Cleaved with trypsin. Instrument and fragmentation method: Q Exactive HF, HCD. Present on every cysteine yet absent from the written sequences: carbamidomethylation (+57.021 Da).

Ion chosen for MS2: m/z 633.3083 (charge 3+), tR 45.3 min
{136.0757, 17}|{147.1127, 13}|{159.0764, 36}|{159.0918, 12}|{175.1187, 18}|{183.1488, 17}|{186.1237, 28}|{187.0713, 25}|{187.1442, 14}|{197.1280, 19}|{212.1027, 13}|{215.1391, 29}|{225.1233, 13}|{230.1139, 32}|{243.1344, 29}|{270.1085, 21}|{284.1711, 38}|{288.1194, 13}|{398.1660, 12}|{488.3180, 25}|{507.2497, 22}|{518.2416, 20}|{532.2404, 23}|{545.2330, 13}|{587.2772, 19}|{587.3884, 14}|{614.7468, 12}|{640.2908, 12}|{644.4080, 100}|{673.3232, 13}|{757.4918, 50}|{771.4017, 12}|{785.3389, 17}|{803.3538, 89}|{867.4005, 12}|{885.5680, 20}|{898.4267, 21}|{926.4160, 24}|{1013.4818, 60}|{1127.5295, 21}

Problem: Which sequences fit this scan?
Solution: DATQIEINPLSETSDHK [0.99]

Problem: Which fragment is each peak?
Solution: 147.1127 y1 | 284.1711 y2 | 587.2772 y5 | 803.3538 y7 | 1013.4818 y9 | 507.2497 y9(2+) | 1127.5295 y10 | 187.0713 b2 | 288.1194 b3 | 785.3389 y7-H2O | 898.4267 y8-H2O | 270.1085 b3-H2O | 398.1660 b4-H2O | 640.2908 b6-H2O | 867.4005 b16-H2O(2+) | 159.0764 a2 | 212.1027 internal NP | 215.1391 internal IE-CO | 225.1233 internal IE-H2O | 230.1139 internal TQ | 243.1344 internal IE
Another precursor seems to contribute: NVKPANFDQQLGVTIVR [z=3] - 175.1187 y1 | 488.3180 y4 | 587.3884 y5 | 644.4080 y6 | 757.4918 y7